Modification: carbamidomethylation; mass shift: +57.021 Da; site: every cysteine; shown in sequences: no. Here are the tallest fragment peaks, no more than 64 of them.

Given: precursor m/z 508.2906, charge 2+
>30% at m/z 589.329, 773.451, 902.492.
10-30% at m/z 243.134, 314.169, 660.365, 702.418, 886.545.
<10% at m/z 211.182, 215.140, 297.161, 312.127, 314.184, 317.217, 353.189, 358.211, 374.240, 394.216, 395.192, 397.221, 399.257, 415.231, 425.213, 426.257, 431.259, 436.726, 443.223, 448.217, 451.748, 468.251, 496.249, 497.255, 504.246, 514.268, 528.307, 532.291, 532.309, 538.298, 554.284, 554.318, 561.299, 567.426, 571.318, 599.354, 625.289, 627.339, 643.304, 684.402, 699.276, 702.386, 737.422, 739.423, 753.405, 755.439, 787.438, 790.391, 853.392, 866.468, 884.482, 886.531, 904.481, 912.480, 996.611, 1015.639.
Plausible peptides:
* IEALGTGGGIK, 0.99
Chemical formula: C44H78N12O15
Monoisotopic mass: 1014.5710 Da
Backbone bonds with an ion: 8 of 10
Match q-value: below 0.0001
Protein match: Phosphate-binding protein (CCNA_01583, A0A0H3C9T4)
Taxon: Caulobacter vibrioides
Observed mass: 1014.567 Da
Ions assigned: 317.217 y3 +GIK | 374.240 y4 +G | 431.259 y5 +G | 532.309 y6 +T | 589.329 y7 +G | 702.418 y8 +L | 773.451 y9 +A | 902.492 y10 +E | 451.748 y10++ | 243.134 b2 +IE | 314.169 b3 +A | 571.318 y7-H2O | 684.402 y8-H2O | 755.439 y9-H2O | 884.482 y10-H2O | 215.140 a2
Likely interfering peptide: KLIVLSEGR/2 at m/z 507.82, with 448.217 y4 | 561.299 y5 | 660.365 y6 | 886.531 y8

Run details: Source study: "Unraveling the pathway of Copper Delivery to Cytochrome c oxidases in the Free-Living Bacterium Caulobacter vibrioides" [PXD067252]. The sample was obtained from Caulobacter vibrioides NA1000. Conditions of this sample: strain: NA1000; material: whole cells. Proteolysis: trypsin. Instrument of acquisition: timsTOF Pro.